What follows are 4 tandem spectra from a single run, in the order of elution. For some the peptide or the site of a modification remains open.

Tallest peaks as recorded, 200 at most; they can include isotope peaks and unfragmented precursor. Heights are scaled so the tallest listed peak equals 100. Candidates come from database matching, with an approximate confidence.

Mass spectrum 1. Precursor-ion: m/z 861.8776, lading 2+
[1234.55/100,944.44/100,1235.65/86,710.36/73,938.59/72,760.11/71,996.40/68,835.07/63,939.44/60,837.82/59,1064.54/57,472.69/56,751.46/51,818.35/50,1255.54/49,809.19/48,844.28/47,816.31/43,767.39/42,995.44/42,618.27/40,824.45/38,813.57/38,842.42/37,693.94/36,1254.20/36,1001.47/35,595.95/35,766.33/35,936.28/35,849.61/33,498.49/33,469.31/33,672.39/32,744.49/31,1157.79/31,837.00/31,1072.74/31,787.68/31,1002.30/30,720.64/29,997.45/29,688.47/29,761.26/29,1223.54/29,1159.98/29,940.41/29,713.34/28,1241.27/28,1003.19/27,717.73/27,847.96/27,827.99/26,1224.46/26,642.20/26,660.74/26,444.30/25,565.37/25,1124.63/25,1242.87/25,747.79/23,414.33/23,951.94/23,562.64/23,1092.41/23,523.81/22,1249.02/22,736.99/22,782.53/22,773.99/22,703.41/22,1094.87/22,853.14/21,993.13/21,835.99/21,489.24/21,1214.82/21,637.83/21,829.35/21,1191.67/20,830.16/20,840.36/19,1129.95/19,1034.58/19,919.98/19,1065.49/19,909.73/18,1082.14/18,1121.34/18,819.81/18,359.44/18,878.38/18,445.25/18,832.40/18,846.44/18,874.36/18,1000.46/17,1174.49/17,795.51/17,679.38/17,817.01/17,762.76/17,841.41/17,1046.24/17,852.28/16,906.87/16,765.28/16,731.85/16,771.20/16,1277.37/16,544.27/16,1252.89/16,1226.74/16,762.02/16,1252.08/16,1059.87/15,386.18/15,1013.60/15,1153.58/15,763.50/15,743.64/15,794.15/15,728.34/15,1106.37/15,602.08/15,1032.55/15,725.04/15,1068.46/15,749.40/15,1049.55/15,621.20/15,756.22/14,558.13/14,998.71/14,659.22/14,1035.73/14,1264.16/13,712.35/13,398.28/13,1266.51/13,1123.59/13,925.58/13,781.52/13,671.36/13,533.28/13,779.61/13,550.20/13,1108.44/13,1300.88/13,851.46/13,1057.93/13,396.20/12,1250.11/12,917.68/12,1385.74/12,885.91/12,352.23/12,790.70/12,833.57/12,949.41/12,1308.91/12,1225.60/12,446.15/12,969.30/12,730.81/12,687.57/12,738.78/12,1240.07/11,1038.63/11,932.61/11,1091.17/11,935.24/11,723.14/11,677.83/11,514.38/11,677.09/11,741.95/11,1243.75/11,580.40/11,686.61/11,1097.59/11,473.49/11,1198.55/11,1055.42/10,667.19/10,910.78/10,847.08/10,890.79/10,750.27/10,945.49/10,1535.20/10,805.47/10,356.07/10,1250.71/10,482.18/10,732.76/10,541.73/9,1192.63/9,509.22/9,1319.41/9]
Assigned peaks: nothing assigned
Leading candidate: unknown

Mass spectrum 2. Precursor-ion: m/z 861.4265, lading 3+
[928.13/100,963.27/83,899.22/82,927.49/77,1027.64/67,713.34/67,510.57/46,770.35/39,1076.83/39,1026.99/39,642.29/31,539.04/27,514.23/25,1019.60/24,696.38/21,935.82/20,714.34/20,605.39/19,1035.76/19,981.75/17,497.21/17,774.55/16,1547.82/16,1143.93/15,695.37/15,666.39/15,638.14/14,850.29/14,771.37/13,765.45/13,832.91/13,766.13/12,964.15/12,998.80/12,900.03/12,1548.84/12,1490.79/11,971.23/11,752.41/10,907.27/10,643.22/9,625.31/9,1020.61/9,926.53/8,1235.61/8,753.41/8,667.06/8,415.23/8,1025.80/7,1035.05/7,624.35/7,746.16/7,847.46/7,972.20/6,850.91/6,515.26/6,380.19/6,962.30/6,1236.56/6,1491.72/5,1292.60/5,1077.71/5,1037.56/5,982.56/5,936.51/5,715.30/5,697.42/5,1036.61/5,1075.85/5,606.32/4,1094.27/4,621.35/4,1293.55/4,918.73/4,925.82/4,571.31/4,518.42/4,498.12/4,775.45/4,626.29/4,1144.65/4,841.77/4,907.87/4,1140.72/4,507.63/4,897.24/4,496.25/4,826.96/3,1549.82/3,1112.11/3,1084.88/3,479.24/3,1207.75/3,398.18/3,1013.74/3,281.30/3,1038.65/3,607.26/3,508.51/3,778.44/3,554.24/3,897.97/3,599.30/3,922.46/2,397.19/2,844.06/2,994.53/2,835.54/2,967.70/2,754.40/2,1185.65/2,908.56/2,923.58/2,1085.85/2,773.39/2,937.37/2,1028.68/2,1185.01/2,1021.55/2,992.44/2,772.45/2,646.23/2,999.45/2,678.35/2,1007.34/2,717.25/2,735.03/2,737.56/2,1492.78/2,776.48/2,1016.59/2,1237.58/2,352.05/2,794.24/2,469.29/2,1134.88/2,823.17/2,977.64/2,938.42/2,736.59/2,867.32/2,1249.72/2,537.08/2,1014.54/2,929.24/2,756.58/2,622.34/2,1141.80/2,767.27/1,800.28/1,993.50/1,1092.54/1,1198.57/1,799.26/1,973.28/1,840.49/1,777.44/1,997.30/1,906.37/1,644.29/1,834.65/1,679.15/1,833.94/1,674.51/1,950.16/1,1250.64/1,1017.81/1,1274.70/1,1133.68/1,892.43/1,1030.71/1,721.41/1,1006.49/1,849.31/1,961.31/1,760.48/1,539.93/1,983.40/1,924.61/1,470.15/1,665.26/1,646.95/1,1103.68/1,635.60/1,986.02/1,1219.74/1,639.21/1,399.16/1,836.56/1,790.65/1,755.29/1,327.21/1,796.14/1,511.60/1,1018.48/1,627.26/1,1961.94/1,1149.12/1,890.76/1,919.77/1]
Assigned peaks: nothing assigned
Leading candidate: unidentified

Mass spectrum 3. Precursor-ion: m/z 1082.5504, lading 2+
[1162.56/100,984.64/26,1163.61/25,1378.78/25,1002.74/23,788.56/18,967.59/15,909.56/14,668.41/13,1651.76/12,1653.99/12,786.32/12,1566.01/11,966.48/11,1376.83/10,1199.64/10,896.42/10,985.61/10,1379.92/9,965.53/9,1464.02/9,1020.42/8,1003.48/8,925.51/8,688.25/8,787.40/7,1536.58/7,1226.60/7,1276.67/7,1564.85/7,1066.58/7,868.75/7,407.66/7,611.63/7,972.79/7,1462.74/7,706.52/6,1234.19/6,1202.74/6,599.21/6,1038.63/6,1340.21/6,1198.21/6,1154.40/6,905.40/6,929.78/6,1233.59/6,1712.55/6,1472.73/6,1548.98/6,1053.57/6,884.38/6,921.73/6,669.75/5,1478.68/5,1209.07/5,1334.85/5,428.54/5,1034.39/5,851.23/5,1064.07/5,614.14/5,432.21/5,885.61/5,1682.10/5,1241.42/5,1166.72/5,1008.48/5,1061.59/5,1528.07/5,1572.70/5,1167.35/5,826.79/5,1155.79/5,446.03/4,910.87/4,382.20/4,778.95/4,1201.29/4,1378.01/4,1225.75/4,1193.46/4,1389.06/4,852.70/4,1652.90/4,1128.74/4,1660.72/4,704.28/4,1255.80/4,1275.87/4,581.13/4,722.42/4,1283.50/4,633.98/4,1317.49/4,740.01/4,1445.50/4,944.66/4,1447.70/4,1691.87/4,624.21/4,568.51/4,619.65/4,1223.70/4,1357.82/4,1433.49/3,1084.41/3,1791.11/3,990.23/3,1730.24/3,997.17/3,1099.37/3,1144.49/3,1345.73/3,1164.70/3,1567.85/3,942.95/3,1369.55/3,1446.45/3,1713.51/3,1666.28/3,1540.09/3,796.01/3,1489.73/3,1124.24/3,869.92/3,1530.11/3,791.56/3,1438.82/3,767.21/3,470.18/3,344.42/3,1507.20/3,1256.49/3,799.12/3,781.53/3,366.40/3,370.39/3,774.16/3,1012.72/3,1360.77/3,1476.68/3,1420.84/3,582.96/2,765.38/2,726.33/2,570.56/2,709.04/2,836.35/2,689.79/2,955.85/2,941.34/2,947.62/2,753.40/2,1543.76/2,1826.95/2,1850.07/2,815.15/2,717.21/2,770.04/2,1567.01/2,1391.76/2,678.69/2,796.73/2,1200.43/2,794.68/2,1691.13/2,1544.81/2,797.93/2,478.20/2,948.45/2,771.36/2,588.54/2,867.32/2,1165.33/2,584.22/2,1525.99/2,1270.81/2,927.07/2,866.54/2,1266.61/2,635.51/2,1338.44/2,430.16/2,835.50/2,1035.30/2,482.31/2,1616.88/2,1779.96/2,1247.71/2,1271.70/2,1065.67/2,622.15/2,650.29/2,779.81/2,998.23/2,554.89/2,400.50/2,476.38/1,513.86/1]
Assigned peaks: 668.41 [y6], 781.53 [y7 +I], 909.56 [y8 +Q], 1008.48 [y9 +V], 1162.56 [y11 +PG], 1376.83 [y13 +TL], 1464.02 [y14 +S], 1564.85 [y15 +T], 1651.76 [y16 +S], 788.56 [b8], 1002.74 [b10 +TL], 1255.80 [b13 +PGV], 382.20 [b4-18], 771.36 [b8-17], 984.64 [b10-18], 1566.01 [b16-18], 1163.61 [y11 isotope], 1378.01 [y13 isotope], 1652.90 [y16 isotope]
Leading candidate: DGQVISTSTLPGVQISFSDGR, probable
Modified residues: none
Chemical formula: C92H150N26O34
Theoretical neutral mass: 2163.0808 Da
Backbone bonds with an ion: 9 of 20
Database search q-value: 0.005

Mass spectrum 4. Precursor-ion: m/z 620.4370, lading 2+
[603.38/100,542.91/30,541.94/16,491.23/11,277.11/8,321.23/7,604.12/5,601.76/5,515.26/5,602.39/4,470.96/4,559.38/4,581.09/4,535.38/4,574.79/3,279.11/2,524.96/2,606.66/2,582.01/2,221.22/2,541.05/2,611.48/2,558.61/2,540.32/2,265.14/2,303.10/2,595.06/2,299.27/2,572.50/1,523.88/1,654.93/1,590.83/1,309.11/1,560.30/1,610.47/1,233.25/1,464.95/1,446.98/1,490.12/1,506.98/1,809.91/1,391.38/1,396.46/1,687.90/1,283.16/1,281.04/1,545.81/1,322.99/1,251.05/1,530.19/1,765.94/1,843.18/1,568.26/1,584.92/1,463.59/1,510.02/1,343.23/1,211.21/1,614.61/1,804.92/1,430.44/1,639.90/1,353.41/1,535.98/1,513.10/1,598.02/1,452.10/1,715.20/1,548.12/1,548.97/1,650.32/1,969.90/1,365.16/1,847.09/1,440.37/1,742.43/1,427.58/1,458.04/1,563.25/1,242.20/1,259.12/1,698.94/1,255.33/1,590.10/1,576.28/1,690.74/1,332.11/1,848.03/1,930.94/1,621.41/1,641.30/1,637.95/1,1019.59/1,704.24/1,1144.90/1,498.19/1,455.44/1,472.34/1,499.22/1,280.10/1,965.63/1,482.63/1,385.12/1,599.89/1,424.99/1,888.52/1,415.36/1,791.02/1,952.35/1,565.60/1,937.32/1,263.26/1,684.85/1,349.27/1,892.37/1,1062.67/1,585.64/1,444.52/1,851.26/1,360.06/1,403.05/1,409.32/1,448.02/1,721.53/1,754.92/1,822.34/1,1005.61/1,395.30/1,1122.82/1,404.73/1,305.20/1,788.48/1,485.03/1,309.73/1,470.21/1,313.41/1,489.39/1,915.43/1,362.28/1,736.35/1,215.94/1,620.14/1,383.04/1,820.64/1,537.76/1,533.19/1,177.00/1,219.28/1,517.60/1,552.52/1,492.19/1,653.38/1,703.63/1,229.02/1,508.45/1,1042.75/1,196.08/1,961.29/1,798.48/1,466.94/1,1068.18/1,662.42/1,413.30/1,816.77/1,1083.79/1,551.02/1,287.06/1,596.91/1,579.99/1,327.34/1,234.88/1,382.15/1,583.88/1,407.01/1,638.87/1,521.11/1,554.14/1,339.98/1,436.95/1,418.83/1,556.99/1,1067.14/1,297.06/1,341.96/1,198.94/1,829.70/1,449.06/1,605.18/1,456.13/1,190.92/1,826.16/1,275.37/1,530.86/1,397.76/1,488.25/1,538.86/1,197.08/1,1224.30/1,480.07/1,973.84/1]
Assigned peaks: nothing assigned
Leading candidate: unassigned

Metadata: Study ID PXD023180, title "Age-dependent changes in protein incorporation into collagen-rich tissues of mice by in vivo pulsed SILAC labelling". Organism of origin: Mus musculus. Conditions of this sample: treatment: pulsed SILAC heavy lysine diet. Proteins were subjected to digestion with trypsin. Fragmentation type: CID. The fragment scans are low resolution (about ±0.5 m/z).